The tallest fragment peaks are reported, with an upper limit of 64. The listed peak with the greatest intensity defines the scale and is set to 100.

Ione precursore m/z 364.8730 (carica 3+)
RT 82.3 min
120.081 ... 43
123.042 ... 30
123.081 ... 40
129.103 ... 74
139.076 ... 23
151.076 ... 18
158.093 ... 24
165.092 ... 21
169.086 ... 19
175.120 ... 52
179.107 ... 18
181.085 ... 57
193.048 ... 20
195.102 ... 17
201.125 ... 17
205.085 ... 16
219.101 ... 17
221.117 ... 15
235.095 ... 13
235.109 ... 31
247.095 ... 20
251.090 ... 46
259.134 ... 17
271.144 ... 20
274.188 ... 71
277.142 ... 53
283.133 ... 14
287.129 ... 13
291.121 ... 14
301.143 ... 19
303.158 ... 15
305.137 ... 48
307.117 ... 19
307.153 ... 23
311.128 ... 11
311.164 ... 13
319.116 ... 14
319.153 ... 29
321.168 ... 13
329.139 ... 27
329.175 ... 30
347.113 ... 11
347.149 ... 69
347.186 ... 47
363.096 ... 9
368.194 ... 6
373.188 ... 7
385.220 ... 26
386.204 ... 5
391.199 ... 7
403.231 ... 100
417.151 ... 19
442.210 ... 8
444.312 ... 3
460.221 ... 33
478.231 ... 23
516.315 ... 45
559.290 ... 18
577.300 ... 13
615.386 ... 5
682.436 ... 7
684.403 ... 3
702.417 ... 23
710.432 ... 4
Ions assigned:
175.120	y1
274.188	y2
403.231	y3
516.315	y4
615.386	y5
702.417	y6
391.199	b3
478.231	b4
577.300	b5
158.093	y1-NH3
385.220	y3-H2O
386.204	y3-NH3
684.403	y6-H2O
373.188	b3-H2O
460.221	b4-H2O
559.290	b5-H2O
235.109	a2
120.081	F immonium
Likeliest peptide: DFKSVLEVR
Certainty: high
Modifications: none
Calculated monoisotopic mass: 1091.5975 Da
Mass error: -0.3 ppm
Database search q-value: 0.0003
From protein: Syntaxin-5 (STX5, Q13190)
Residues: 189-197
Species: Homo sapiens
Order not shown by the fragments: D1-K3

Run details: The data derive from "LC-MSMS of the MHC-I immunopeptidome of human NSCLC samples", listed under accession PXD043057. Species of origin: Homo sapiens. Frozen tumor tissue homogenized in CHAPS lysis buffer; MHC I complexes immunoprecipitated with W6/32 antibody beads, acid-eluted, peptides desalted on C18 stage tips; label-free nanoLC-MS/MS (C18, positive mode) on Q Exactive HF or Orbitrap Exploris 480. Conditions of this sample: material: lung tumor tissue; clinical group: non-small cell lung carcinoma; extract: MHC class I immunoprecipitation (W6/32), eluted peptides. Data were acquired on peptides that had not been treated with a protease.